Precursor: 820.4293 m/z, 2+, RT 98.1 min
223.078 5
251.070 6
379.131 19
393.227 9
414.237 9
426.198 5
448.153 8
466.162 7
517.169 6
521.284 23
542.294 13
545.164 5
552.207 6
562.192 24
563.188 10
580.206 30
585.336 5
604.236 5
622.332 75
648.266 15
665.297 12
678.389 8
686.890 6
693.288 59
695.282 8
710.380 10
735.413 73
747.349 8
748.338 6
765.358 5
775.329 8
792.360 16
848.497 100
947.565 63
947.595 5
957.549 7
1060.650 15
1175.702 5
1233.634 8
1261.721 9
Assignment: C(triox)VQSNIVLLTQAFR
How sure: good
Mods: trioxidation on C1
Formula: C70H118N20O23S
Monoisotopic mass: 1638.8399 Da
Error: +2.5 ppm
Cleavages seen: 10 of 13
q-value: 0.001
Observed mass: 1638.844 Da
Explained peaks:
ion	m/z
y7	848.497
y5	622.332
y6	735.413
y8	947.565
b6	693.288
b5	580.206
b5-H2O	562.192
y4	521.284
b3	379.131
b7	792.360
y9	1060.650
a6	665.297
b5-NH3	563.188
y11	1261.721
y3	393.227
int SNIV	414.237
b7-NH3	775.329
b4-H2O	448.153
b4	466.162
a5	552.207
b2	251.070
y12-NH3++	686.890
a2	223.078

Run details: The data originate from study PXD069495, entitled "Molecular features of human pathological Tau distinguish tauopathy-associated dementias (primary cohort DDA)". Source organism: Homo sapiens. Experimental condition: material: cerebral cortex; clinical group: chronic traumatic encephalopathy; extract: sarkosyl-insoluble fraction. The proteins were cleaved with trypsin. The peptides were measured on timsTOF Pro.